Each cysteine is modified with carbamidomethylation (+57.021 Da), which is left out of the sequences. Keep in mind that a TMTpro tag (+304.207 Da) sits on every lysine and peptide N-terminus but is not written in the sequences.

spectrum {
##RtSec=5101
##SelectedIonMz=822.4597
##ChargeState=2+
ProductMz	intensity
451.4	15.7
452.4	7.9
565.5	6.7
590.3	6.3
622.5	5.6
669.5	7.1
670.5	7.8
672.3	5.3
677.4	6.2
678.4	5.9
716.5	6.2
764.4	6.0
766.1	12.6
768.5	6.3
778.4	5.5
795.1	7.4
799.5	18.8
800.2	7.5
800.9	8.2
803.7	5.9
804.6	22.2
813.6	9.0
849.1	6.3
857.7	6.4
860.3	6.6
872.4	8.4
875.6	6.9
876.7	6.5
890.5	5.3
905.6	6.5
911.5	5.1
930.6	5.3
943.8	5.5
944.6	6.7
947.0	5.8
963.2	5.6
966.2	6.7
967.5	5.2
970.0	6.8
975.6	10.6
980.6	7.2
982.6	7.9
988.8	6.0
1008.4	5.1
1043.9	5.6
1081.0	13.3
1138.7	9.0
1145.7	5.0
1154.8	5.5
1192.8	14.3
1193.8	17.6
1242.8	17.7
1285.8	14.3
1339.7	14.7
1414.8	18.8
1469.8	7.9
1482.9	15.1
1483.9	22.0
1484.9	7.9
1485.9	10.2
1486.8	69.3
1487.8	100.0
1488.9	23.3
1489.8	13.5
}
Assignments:
669.5: y5
768.5: y6 +V
982.6: y8 +TI
1145.7: y9 +Y
1242.8: y10 +P
975.6: b6
1138.7: b7 +Y
1285.8: b8 +F
1469.8: b10 +PS
813.6: precursor-H2O 2+
Best match: PPYTIVYFPSR (highly likely, 90%)
Modified residues: only the fixed ones
Chemical formula: C74[13C]7H119N15[15N]2O19
Matched intensity: 13%
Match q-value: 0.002
Protein's organism: Mus musculus
Precursor neutral mass: 1642.905 Da

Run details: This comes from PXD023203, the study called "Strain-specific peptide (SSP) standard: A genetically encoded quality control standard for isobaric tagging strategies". Source organism: Mus musculus. Experimental condition: material: liver; mixed channels: liver from 8 mouse strains (129S1/SvImJ, A/J, C57BL/6J, CAST/EiJ, NOD/ShiLtJ, NZO/HlLtJ, PWK/PhJ, WSB/EiJ). The peptides come from proteins digested with trypsin. Instrument used: Orbitrap Eclipse. Fragmentation used: CID. MS2 resolution: low (0.5 m/z tolerance).